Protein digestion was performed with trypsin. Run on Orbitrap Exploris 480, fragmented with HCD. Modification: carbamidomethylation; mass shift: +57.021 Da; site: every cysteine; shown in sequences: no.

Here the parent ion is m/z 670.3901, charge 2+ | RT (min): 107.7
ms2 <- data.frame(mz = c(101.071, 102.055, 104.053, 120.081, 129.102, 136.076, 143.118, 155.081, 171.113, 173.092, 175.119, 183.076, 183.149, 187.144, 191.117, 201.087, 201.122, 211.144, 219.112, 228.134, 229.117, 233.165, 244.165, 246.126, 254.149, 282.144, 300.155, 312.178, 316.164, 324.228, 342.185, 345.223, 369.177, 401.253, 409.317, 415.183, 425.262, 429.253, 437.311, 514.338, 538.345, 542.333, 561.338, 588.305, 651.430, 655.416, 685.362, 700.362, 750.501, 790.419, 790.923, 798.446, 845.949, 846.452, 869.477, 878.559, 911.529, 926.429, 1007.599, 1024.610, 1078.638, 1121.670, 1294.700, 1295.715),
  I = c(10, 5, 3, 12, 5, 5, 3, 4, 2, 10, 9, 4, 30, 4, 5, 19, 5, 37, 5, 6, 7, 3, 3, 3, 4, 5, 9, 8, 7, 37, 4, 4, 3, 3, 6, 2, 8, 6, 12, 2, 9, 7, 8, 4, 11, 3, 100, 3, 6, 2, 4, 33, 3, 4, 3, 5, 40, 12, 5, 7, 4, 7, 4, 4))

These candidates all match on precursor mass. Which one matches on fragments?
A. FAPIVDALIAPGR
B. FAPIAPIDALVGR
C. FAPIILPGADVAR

Candidate C.

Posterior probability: 99%
Peak annotations:
F immonium 120.081
int. VA-CO 143.118
int. PG 155.081
int. VA 171.113
y1 175.119
int. PI-CO 183.149
a2 191.117
int. PI 211.144
b2 219.112
b3 316.164
int. PII 324.228
y3 345.223
a4 401.253
b4 429.253
int. PIIL 437.311
a5 514.338
b5 542.333
y11++ 561.338
y6 588.305
b6 655.416
y7 685.362
y8 798.446
y9 911.529
y10 1024.610
y11 1121.670